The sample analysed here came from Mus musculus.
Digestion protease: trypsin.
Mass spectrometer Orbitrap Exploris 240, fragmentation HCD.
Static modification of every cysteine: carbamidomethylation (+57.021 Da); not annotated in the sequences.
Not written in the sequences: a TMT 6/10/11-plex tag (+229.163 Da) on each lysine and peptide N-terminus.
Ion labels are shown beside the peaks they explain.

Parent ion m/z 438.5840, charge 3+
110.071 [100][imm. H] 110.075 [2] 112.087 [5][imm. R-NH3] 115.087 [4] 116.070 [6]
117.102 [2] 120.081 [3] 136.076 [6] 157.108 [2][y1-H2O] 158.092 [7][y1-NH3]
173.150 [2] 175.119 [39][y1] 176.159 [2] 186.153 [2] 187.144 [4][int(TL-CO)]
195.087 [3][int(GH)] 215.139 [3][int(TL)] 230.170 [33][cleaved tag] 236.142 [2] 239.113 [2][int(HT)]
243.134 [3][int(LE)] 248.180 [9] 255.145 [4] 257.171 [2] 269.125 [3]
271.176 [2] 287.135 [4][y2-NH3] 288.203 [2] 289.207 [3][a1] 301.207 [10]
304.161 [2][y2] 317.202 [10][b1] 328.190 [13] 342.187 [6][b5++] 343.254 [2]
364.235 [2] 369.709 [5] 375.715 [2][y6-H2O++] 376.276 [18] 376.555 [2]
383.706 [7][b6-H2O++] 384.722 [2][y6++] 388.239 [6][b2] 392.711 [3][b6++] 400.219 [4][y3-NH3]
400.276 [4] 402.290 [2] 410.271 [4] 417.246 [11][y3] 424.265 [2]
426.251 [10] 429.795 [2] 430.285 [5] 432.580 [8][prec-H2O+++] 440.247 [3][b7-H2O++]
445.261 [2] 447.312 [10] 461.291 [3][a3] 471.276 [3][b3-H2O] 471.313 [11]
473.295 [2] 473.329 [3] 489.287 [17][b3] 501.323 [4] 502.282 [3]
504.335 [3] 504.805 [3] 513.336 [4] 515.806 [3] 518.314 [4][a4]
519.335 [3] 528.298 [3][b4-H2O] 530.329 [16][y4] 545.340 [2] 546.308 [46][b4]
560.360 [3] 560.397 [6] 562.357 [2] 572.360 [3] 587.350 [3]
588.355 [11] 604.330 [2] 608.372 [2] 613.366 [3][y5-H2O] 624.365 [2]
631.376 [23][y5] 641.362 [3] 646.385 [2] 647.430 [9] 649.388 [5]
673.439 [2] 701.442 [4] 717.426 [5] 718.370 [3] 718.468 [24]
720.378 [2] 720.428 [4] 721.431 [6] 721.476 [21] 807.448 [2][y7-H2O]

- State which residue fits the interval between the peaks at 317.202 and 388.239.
  The match is alanine (A): gap 71.037, residue mass 71.037.

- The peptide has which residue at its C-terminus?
  Arginine [R].

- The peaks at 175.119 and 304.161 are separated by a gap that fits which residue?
  With a residue mass of 129.043, glutamate (E) matches the gap of 129.042.

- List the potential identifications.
  SATGHTLLER, 99%

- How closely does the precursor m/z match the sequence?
  The calculated m/z comes out at 438.5840, for an error of 0.0 ppm.

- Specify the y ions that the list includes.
  y1, y2, y3, y4, y5 and y6.

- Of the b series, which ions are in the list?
  b1, b2, b3, b4, b5 and b6.

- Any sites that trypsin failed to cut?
  There are none.